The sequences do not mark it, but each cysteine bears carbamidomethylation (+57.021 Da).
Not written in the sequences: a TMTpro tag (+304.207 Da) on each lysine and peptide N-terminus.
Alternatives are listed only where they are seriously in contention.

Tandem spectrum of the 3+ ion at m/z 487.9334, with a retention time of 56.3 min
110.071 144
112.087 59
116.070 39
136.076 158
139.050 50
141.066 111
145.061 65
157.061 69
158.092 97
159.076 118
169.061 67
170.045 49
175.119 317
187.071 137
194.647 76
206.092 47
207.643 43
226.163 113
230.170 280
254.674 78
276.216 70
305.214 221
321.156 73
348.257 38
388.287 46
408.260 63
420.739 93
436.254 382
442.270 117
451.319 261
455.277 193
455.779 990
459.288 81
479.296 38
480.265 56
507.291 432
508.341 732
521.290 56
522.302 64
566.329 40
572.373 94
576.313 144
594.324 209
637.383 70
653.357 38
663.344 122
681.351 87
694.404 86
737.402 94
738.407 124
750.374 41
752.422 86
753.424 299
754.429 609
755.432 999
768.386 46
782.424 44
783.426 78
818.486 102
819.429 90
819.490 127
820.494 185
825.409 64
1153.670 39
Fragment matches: 451.32 -> y1 +K, 226.16 -> y1²⁺, 508.34 -> y2 +G, 254.67 -> y2²⁺, 637.38 -> y3 +E, 694.40 -> y4 +G, 436.25 -> b1 +M, 507.29 -> b2 +A, 594.32 -> b3 +S, 681.35 -> b4 +S, 768.39 -> b5 +S, 825.41 -> b6 +G, 576.31 -> b3-H2O, 663.34 -> b4-H2O, 750.37 -> b5-H2O, 408.26 -> a1, 479.30 -> a2, 566.33 -> a3, 653.36 -> a4, 305.21 -> whole tag
Leading candidate: MASSSGEGK
How sure: 99%
PTMs: only the fixed ones
Calculated monoisotopic mass: 1460.7790 Da
Share of listed intensity explained: 33%
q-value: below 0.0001
Protein: NADPH--cytochrome P450 reductase (POR, P16435)
Observed mass: 1460.778 Da

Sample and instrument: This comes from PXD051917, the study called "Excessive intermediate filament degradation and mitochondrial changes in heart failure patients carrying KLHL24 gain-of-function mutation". Sampled organism(s): Homo sapiens. enzyme=trypsin. Setup: Orbitrap Exploris 480, HCD.